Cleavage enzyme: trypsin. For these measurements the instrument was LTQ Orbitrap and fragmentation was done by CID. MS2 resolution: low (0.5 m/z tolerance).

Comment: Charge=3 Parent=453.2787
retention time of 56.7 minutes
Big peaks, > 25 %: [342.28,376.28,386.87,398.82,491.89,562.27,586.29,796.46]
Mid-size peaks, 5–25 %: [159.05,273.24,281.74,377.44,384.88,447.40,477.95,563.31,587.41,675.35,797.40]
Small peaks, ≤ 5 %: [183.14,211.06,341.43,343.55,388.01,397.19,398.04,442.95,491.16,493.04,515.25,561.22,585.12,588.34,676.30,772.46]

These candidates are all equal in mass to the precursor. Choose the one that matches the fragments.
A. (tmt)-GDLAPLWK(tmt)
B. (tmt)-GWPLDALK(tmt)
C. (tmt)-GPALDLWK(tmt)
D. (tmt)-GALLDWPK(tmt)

Final answer: A, (tmt)-GDLAPLWK(tmt). b and y ion matches: 9 for A, 3 for B, 5 for C and 2 for D.

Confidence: 99%
What each peak is:
y4²⁺ 386.87
b4 586.29
b7²⁺ 491.89
y2 562.27
b5²⁺ 342.28
y1 376.28
b6²⁺ 398.82
b6 796.46
y2²⁺ 281.74
y2 isotope 563.31
b4 isotope 587.41
b6 isotope 797.40
p-H2O³⁺ 447.40
y3 675.35
y1 isotope 377.44
imm. W 159.05
y4 772.46
b3 515.25
y3 isotope 676.30